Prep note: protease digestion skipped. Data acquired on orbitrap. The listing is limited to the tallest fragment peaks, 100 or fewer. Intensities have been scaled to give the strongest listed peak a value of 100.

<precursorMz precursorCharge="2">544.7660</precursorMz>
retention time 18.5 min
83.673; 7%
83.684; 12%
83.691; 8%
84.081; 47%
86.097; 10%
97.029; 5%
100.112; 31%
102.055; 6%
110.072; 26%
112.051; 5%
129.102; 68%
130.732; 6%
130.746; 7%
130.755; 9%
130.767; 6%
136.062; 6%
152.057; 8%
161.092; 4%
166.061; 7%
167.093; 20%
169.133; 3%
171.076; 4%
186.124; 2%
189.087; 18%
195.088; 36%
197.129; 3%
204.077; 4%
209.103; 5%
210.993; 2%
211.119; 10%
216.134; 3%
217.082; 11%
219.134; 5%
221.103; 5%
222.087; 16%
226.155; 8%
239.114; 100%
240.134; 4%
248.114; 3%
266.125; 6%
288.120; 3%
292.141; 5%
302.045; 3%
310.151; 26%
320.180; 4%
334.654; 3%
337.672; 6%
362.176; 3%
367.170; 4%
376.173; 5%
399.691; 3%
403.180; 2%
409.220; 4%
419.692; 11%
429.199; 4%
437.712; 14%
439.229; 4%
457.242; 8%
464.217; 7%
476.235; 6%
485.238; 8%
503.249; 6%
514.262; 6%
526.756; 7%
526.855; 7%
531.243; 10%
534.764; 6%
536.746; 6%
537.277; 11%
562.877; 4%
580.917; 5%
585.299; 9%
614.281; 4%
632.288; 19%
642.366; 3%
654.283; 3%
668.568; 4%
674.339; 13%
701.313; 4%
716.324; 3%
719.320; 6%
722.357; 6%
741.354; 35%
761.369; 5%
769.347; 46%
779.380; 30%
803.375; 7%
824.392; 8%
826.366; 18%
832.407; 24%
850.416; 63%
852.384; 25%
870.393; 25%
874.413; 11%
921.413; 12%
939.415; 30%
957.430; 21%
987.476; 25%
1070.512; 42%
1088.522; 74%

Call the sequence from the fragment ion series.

A neutral mass of 1087.517 Da follows from the precursor at m/z 544.7660 with charge 2+.

For the y series, read from the C-terminus and start from water plus a proton (19.018):
y2 219.134: +200.116 = a gap that may be L/I + S, or T + V (this step gives no order)
y3 320.180: +101.046 = T
y4 457.242: +137.062 = H
y5 514.262: +57.020 = G
y6 585.299: +71.037 = A
y7 722.357: +137.058 = H
y8 779.380: +57.023 = G
y9 850.416: +71.036 = A
y10 987.476: +137.060 = H
From the last y ion to the whole peptide (MH+): 101.05 = T

Reading the b ions from the N-terminus, with a proton (1.007) as the start:
b2 239.114: +238.107 = a gap that may be H + T (this step gives no order)
b3 310.151: +71.037 = A
b4 367.170: +57.019 = G
b(n) 632.288: +265.118 = a gap that may be H + Q (this step gives no order)
b(n) 769.347: +137.059 = H
b(n) 870.393: +101.046 = T
b(n) 957.430: +87.037 = S
Taking water and the last b ion from MH+ leaves 113.08 = L/I

Answer: the peptide is THAGHAGHTSL, with calculated mass 1087.516 Da. Note that the steps do not separate L from I.

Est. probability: 99%
Peaks accounted for: 86.097: immonium L/I, 110.072: immonium H, 161.092: int(TS-CO), 167.093: int(GH-CO), 171.076: int(TS-H2O), 189.087: int(TS), 195.088: int(GH), 209.103: int(HA), 211.119: a(2), 219.134: y(2), 221.103: b(2)-H2O, 239.114: b(2), 266.125: int(HAG), 292.141: b(3)-H2O, 310.151: b(3), 320.180: y(3), 367.170: b(4), 376.173: b(8)-H2O^2+, 403.180: int(HAGH), 439.229: y(4)-H2O, 457.242: y(4), 485.238: y(10)-H2O^2+, 514.262: y(5), 585.299: y(6), 614.281: b(7)-H2O, 632.288: b(7), 722.357: y(7), 741.354: a(8), 761.369: y(8)-H2O, 769.347: b(8), 779.380: y(8), 832.407: y(9)-H2O, 850.416: y(9), 852.384: b(9)-H2O, 870.393: b(9), 939.415: b(10)-H2O, 957.430: b(10), 987.476: y(10), 1088.522: prec
Probable co-eluting peptide: SEAEHQRAY/2 at m/z 545.75, with 217.082: b(2), 288.120: b(3), 409.220: y(3), 537.277: y(4), 674.339: y(5), 803.375: y(6), 874.413: y(7)